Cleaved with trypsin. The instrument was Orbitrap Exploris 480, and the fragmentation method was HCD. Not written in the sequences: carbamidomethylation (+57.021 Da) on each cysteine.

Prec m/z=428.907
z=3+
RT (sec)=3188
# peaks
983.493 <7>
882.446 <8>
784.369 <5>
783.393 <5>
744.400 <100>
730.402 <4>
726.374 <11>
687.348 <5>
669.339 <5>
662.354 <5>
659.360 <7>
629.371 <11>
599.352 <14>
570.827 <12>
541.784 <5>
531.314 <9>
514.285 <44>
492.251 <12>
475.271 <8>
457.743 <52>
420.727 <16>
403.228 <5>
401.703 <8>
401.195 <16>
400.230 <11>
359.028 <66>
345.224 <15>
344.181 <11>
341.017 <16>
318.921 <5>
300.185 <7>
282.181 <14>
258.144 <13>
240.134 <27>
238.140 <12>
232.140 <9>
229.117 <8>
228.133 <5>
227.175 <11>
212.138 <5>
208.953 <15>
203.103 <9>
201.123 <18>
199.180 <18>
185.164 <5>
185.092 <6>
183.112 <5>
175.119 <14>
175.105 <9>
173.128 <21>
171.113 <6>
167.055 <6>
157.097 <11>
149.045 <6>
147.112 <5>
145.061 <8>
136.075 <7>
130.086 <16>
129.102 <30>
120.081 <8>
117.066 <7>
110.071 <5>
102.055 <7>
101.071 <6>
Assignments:
ion	m/z
y1 +R	175.119
y4 +GSR	475.271
y4++	238.140
y6 +PD	687.348
y6++	344.181
y8++ +IN	457.743
y9++ +L	514.285
y10++ +L	570.827
b2 +GS	145.061
b3 +L	258.144
y6-H2O	669.339
y7-NH3	784.369
b3-H2O	240.134
a2	117.066
Putative peptide: GSLLINPDGSRR
Probability: 0.99
Alternative assignments: none in contention
Modified residues: none; Intensity explained: 26%; Backbone bonds with an ion: 6 of 11; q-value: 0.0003; Observed mass: 1283.699 Da